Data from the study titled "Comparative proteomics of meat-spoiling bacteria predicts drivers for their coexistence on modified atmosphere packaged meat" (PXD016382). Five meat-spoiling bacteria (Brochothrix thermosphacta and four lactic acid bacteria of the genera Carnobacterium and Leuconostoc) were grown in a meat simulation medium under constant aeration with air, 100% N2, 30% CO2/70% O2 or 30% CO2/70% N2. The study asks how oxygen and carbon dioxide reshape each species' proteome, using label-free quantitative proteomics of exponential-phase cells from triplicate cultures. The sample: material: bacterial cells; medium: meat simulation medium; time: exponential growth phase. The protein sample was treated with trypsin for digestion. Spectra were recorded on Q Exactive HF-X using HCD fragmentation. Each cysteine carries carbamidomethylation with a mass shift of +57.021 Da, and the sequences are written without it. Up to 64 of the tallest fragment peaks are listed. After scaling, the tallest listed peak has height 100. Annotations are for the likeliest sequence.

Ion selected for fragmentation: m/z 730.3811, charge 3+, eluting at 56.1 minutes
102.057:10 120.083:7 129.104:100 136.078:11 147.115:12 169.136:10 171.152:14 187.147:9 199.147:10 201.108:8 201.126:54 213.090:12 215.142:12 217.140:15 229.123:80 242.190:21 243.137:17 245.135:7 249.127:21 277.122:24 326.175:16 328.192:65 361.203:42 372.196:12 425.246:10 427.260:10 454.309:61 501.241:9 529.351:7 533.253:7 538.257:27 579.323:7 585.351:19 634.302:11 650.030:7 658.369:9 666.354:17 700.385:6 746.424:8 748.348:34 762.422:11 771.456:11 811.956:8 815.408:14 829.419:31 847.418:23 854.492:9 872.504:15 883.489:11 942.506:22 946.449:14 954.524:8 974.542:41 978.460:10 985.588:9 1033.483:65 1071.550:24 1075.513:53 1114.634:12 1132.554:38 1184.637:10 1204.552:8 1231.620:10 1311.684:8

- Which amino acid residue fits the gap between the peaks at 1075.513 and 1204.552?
  Between the peaks lies a gap of 129.039, matching glutamate (E), for which the residue mass is 129.043.

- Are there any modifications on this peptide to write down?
  No.

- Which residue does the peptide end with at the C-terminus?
  R = arginine.

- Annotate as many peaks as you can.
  {"1075.513": "y9", "361.203": "y2", "748.348": "y6", "538.257": "y9(2+)", "847.418": "y7", "242.190": "b2", "872.504": "b8", "1114.634": "b10", "372.196": "internal VNTG", "634.302": "y5", "771.456": "b7", "102.057": "immonium E", "978.460": "y8", "854.492": "b8-H2O", "658.369": "b6", "985.588": "b9", "1204.552": "y10", "533.253": "y4"}

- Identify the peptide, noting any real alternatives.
  LKEGMVITIEPMVNTGDWR (90%)
Likely also present: DIVVSMDDMPPLK (2+), giving y1 147.115, b2 229.123, b3 328.192, b4 427.260, y4 454.309, y5 585.351, y7 815.408, y8 946.449, y9 1033.483, y10 1132.554, y11 1231.620